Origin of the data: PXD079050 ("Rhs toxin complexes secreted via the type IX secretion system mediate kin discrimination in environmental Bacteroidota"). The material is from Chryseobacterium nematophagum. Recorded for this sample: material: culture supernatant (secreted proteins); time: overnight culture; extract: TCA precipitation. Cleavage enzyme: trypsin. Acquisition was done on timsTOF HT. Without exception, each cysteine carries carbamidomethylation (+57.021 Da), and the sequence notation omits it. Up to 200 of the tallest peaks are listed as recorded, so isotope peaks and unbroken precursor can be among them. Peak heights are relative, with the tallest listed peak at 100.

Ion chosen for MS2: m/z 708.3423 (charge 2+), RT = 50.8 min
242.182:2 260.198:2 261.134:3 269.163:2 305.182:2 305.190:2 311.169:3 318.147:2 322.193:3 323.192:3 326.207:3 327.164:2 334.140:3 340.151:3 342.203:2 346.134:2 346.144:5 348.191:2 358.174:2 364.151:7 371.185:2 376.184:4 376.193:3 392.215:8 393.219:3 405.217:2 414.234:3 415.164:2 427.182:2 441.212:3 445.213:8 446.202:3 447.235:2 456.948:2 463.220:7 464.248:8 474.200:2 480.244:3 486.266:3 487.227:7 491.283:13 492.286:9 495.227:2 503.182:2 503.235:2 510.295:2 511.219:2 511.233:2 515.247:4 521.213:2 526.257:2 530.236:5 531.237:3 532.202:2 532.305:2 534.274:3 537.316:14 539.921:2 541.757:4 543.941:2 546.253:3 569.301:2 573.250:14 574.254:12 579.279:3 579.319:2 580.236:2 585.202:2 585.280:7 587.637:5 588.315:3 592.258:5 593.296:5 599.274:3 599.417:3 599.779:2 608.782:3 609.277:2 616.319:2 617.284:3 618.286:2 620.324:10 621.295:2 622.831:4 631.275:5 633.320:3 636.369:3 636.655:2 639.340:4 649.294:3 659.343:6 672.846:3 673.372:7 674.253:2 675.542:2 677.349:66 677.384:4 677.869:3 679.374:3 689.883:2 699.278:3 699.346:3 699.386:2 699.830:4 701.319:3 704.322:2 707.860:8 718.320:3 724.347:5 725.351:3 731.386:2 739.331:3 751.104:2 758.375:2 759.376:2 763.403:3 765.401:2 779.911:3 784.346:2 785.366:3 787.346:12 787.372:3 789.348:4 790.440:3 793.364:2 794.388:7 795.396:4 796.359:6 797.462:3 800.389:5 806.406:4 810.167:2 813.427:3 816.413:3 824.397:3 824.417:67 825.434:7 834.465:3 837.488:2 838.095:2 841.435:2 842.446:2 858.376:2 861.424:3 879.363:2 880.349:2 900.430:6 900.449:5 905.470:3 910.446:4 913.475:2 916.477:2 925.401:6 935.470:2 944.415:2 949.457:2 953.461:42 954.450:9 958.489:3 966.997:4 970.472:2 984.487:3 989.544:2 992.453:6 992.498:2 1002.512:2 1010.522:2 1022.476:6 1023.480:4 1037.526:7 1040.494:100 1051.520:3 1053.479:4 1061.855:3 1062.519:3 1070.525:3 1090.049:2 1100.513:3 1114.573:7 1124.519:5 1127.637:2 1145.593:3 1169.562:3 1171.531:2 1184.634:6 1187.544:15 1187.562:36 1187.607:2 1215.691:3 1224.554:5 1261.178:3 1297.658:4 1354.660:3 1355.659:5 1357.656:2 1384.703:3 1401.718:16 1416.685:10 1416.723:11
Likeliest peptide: DLFSEFGEVSSAK - 99%
Molecular formula: C63H94N14O23; Share of listed intensity explained: 43%; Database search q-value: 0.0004; From protein: RNA-binding protein (D1631_10345, A0A3M7TI25); Observed mass: 1414.670 Da; Order not fixed by the main ion series: D1-L2, S11-K13
Peak assignments:
  305.18 y3
  334.14 EFG internal
  346.14 FSE-H2O internal
  348.19 a3
  358.17 b3-H2O
  364.15 FSE internal
  376.18 b3
  392.22 y4
  393.22 y4 M+1
  445.21 b4-H2O
  463.22 b4
  491.28 y5
  492.29 y5 M+1
  511.22 FSEF internal
  585.28 y11-H2O++
  592.26 b5
  620.32 y6
  659.34 y7-H2O
  677.35 y7
  699.83 parent-NH3++
  739.33 b6
  796.36 b7
  806.41 y8-H2O
  824.42 y8
  925.40 b8
  953.46 y9
  1022.48 y10-H2O
  1023.48 y10-H2O M+1
  1040.49 y10
  1169.56 y11-H2O
  1187.56 y11